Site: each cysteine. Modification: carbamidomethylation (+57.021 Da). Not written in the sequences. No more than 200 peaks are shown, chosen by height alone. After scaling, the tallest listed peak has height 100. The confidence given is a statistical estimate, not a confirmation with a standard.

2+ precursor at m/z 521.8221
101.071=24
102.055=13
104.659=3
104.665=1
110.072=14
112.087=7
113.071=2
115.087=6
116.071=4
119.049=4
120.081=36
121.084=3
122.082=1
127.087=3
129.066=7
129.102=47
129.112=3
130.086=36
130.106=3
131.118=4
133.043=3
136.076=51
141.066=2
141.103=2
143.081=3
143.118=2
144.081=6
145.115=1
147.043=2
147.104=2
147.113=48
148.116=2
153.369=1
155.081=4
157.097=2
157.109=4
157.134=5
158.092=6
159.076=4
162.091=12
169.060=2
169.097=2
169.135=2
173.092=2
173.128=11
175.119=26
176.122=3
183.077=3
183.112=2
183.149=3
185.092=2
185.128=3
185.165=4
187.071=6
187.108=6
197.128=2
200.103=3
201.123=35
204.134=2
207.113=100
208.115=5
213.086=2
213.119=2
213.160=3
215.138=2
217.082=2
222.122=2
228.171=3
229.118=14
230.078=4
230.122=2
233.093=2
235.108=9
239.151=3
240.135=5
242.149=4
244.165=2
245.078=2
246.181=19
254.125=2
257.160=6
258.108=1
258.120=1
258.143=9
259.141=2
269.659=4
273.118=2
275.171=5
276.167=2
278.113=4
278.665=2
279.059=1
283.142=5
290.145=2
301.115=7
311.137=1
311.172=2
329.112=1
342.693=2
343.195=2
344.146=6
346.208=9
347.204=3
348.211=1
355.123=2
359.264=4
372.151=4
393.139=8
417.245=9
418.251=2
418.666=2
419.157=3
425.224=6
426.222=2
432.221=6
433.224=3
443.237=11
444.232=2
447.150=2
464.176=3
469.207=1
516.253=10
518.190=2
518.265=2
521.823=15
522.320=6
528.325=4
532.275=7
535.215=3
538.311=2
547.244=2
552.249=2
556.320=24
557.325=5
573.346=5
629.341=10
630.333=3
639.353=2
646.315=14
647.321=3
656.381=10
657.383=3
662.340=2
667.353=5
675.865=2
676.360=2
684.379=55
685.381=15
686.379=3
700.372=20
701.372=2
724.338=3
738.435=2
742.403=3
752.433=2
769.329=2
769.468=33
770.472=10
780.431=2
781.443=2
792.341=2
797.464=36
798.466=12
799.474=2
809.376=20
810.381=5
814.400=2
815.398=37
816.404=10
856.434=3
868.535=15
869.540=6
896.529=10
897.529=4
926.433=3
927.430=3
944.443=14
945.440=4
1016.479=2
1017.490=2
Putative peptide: RNATLQLVK (0.99)
Modifications: none
Mass error: +0.2 ppm
Share of listed intensity explained: 38%
Bond coverage: 5 of 8
Precursor neutral mass: 1041.630 Da
Fragment ions: [(147.113, "y1 +K"), (246.181, "y2 +V"), (359.264, "y3 +L"), (244.165, "y4++ +Q"), (443.237, "b4"), (222.122, "b4++"), (556.320, "b5 +L"), (278.665, "b5++"), (684.379, "b6 +Q"), (342.693, "b6++"), (797.464, "b7 +L"), (896.529, "b8 +V"), (129.102, "y1-H2O"), (130.086, "y1-NH3"), (228.171, "y2-H2O"), (254.125, "b2-NH3"), (425.224, "b4-H2O"), (213.119, "b4-H2O++"), (538.311, "b5-H2O"), (269.659, "b5-H2O++"), (667.353, "b6-NH3"), (780.431, "b7-NH3"), (129.112, "a1"), (528.325, "a5"), (656.381, "a6"), (769.468, "a7"), (868.535, "a8"), (521.823, "precursor++"), (343.195, "int. TLQ"), (101.071, "immonium Q"), (112.087, "immonium R-NH3"), (130.106, "y1-H2O isotope"), (148.116, "y1 isotope"), (522.320, "precursor++ isotope"), (557.325, "b5 isotope"), (657.383, "a6 isotope"), (685.381, "b6 isotope"), (686.379, "b6 2nd isotope"), (770.472, "a7 isotope"), (798.466, "b7 isotope"), (799.474, "b7 2nd isotope"), (869.540, "a8 isotope"), (897.529, "b8 isotope")]
Apparently also in the isolation window: SFYNDAAQK/2 at m/z 522.24, with b2 235.108, y2 275.171, y3 346.208, y4 417.245, y5 532.275, y6 646.315, y7 809.376

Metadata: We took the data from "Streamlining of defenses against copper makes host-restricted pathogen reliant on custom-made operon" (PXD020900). Species sampled: Bordetella bronchiseptica. The sample: material: cells; medium: Stainer-Scholte medium. Protein cleavage by trypsin. Instrument of acquisition: Q Exactive.